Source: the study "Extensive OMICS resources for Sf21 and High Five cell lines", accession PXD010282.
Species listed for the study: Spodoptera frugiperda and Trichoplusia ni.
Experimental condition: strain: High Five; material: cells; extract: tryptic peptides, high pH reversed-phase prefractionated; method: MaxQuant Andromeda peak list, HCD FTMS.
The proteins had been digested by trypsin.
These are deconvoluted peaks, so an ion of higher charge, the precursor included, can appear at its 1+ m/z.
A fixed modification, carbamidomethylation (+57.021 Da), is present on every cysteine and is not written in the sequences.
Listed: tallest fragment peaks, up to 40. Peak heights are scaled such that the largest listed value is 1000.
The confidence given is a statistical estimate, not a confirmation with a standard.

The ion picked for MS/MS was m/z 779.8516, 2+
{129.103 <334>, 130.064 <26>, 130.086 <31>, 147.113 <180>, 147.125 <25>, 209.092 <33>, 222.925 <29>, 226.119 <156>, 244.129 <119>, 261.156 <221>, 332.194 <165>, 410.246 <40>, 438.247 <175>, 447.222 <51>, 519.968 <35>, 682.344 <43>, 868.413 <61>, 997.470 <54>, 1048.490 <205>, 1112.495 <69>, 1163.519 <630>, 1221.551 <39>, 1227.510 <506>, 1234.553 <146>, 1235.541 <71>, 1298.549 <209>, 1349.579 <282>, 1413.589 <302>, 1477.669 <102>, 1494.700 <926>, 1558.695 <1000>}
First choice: [Gln->pyro-Glu]-QGIRPM[Oxidation]WEDDANK
Probability correct: 99%
Formula: C66H99N19O23S | Theoretical neutral mass: 1557.6882 Da | Matched intensity: 67% | Bonds covered: 8 of 12 | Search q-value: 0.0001
Assignments: prec = 1558.695 | b10-CH4SO = 1163.519 | b10 = 1227.510 | y1-H2O = 129.103 | y2 = 261.156 | b11 = 1298.549 | b9-CH4SO = 1048.490 | y1 = 147.113 | b4 = 438.247 | y3 = 332.194 | b11-CH4SO = 1234.553 | y2-NH3 = 244.129 | b9 = 1112.495 | b7 = 868.413 | b8 = 997.470 | y4 = 447.222 | b6 = 682.344 | y1-NH3 = 130.086